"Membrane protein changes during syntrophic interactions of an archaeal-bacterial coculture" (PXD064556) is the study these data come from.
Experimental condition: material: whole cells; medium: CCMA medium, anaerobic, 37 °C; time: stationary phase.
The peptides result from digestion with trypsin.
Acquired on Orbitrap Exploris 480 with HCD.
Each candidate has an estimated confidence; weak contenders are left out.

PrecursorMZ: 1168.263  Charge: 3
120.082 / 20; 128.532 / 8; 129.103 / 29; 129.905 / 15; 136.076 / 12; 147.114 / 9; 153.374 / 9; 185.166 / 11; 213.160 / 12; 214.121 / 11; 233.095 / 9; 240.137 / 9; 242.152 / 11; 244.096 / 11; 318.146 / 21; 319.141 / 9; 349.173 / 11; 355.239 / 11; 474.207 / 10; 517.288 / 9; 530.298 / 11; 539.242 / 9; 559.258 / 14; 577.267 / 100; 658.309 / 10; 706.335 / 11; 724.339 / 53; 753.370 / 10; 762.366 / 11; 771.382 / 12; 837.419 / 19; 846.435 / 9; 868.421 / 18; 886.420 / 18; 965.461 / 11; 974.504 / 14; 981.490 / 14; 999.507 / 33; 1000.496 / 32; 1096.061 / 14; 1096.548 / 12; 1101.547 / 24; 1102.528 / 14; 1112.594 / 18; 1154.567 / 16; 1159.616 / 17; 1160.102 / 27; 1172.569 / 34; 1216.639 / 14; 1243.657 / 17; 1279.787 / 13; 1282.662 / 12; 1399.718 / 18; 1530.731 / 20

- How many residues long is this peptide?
  Number of residues: 31.

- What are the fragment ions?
  120.08 = F immonium, 129.10 = y1-H2O, 136.08 = Y immonium, 147.11 = y1, 185.17 = a2, 213.16 = b2, 318.15 = PYG internal, 349.17 = y3, 530.30 = PYGLV internal, 539.24 = b5-H2O, 559.26 = y5-H2O, 577.27 = y5, 658.31 = b6, 706.34 = y6-H2O, 724.34 = y6, 753.37 = b7-H2O, 771.38 = b7, 837.42 = y7, 868.42 = b8-H2O, 886.42 = b8, 981.49 = b9-H2O, 999.51 = b9, 1000.50 = y8, 1101.55 = y9, 1112.59 = b10, 1154.57 = y10-H2O, 1172.57 = y10, 1399.72 = y12, 1530.73 = y13

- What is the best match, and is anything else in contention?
  VIDDNTIDIITTEPYGLVMNLATYIFPMDSK
P(correct): 0.99
Close rivals: none

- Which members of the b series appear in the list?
  b2, b6, b7, b8, b9 and b10.

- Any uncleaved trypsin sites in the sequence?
  No missed cleavages.